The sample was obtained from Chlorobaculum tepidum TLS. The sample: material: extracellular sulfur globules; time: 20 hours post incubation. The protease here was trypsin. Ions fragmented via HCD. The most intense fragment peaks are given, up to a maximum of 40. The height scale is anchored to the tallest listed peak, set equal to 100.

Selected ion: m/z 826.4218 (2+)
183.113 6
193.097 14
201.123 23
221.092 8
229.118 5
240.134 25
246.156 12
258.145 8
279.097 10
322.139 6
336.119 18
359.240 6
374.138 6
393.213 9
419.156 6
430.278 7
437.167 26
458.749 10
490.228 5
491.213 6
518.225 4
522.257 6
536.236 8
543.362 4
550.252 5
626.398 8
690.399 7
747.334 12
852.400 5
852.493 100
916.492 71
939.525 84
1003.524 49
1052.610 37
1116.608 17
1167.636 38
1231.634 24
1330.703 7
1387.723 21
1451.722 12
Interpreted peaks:
183.11  b2-18
193.10  int(GY-28)
201.12  b2
221.09  int(GY)
229.12  int(DL)
240.13  b3-18
246.16  y2
258.15  b3
279.10  int(YD)
322.14  int(TGY)
336.12  int(GYD)
359.24  y3
374.14  int(PEM[Oxidation])
430.28  y4
437.17  int(TGYD)
458.75  y8^2
518.23  b5-18
536.24  b5
543.36  y5
626.40  y6-64
690.40  y6
852.49  y8-64
916.49  y8
939.53  y9-64
1003.52  y9
1052.61  y10-64
1116.61  y10
1167.64  y11-64
1231.63  y11
1330.70  y12-64
1387.72  y13-64
1451.72  y13
ID: VTGYDLSPEM[Oxidation]LAIAR (0.99)
Modifications: oxidation on M10; Formula: C72H118N18O24S; Protein match: Demethylmenaquinone methyltransferase (menG, Q8KF69); Location: 89-103; Species: Chlorobaculum tepidum; Order not fixed by the main ion series: V1-T2, P8-E9, A14-R15